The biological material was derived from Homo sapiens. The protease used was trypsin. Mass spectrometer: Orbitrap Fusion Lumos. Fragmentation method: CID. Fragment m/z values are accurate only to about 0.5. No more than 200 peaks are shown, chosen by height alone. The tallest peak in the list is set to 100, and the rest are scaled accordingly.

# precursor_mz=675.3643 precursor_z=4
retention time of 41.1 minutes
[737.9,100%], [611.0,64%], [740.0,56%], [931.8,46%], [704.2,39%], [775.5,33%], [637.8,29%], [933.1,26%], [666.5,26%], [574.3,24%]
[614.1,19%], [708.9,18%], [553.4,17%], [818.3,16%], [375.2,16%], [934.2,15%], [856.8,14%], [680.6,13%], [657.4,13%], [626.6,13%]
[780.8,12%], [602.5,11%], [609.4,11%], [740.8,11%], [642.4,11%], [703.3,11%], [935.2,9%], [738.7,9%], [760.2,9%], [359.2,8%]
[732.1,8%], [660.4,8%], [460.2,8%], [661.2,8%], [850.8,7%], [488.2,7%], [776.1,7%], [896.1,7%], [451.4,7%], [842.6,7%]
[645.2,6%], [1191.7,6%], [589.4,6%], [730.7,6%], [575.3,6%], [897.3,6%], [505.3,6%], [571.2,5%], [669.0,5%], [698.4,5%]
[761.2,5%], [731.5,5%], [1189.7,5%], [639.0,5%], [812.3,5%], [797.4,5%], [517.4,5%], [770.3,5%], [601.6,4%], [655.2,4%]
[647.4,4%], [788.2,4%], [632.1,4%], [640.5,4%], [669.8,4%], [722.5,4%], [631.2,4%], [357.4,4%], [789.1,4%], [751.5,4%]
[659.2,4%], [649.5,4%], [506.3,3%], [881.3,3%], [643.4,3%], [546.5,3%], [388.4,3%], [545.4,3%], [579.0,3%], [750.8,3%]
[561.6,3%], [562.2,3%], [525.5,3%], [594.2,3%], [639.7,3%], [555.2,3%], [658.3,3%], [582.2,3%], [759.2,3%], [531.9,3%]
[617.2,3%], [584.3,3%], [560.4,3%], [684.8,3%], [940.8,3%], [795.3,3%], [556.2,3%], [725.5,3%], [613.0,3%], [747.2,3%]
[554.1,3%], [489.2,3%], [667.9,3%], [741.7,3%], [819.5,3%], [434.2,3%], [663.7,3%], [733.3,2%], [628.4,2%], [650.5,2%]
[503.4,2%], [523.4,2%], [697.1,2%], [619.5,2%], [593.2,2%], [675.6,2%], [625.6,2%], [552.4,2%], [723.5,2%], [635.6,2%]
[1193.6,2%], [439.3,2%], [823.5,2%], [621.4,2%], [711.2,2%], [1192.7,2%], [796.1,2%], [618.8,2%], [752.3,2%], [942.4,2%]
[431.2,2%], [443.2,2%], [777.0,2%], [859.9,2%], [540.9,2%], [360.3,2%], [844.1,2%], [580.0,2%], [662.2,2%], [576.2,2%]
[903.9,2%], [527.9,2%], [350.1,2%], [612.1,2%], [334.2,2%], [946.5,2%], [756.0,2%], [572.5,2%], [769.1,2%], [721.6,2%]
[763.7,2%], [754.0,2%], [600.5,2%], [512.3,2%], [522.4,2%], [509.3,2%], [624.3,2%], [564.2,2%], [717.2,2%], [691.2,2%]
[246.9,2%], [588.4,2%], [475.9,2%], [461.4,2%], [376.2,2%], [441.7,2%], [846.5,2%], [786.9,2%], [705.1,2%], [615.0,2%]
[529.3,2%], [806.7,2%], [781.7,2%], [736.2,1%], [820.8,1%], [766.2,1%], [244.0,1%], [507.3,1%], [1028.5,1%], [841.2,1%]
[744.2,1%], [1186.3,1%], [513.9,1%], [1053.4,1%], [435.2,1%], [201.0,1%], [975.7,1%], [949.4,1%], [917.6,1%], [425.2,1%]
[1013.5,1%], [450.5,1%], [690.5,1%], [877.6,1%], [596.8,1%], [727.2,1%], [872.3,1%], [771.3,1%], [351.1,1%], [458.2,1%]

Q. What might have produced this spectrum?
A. MDQITAQK(tmtpro)EEDK(tmtpro)VGGTPSR - near certain

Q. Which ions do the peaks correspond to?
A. 359.2 -> y3 | 517.4 -> y5 | 574.3 -> y6 | 553.4 -> y8++ | 637.8 -> y12+++ | 680.6 -> y13+++ | 704.2 -> y14+++ | 737.9 -> y15+++ | 775.5 -> y16+++ | 818.3 -> y17+++ | 856.8 -> y18+++ | 375.2 -> b3 | 488.2 -> b4 | 660.4 -> b6 | 780.8 -> b16+++ | 611.0 -> y9++ or b8++ | 666.5 -> b9-H2O++ or y10-H2O++ | 740.0 -> y11++ or b10++ | 360.3 -> y3 isotope | 376.2 -> b3 isotope | 489.2 -> b4 isotope | 575.3 -> y6 isotope

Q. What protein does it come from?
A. Synaptopodin-2 (SYNPO2, Q9UMS6), residues 502 to 520.